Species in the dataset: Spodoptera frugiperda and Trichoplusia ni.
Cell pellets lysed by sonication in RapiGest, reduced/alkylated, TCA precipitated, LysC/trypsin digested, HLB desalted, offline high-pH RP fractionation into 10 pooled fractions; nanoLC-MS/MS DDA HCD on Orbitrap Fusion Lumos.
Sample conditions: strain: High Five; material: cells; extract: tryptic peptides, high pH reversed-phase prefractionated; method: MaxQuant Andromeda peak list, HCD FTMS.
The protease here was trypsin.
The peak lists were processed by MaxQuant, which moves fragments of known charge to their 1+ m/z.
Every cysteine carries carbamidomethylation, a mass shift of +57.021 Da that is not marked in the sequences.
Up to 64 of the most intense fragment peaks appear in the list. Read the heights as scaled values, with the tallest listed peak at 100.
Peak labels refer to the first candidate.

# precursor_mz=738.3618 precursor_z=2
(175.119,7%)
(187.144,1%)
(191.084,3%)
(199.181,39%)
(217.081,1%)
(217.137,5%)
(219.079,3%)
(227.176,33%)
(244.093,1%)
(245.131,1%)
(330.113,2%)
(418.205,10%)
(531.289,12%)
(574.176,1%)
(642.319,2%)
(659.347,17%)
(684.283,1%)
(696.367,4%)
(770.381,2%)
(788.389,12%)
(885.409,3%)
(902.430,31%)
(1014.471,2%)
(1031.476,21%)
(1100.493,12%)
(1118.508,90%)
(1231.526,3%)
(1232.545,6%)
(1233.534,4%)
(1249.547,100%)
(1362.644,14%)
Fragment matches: 175.119 -> y1 +R | 418.205 -> y3 +NE | 531.289 -> y4 +L | 659.347 -> y5 +Q | 788.389 -> y6 +E | 902.430 -> y7 +N | 1031.476 -> y8 +E | 1118.508 -> y9 +S | 1249.547 -> y10 +M | 1362.644 -> y11 +L | 227.176 -> b2 +IL | 642.319 -> y5-NH3 | 770.381 -> y6-H2O | 885.409 -> y7-NH3 | 1100.493 -> y9-H2O | 199.181 -> a2 | 191.084 -> int(MS-CO) | 217.081 -> int(SE) | 217.137 -> int(LM-CO) | 219.079 -> int(MS) | 244.093 -> int(EN) | 245.131 -> int(LM)
Assignment: ILMSENEQLNER - 99%
Mods: none
Calculated monoisotopic mass: 1474.7086 Da
Precursor mass error: +0.3 ppm
Explained intensity: 95%
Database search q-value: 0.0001
Protein: Nucleoprotein TPR (LOC113495827, A0A7E5VQQ7)
Location: 1146-1157
Species: Trichoplusia ni
Measured neutral mass: 1474.709 Da
Residues whose order the peaks leave open: N10-E11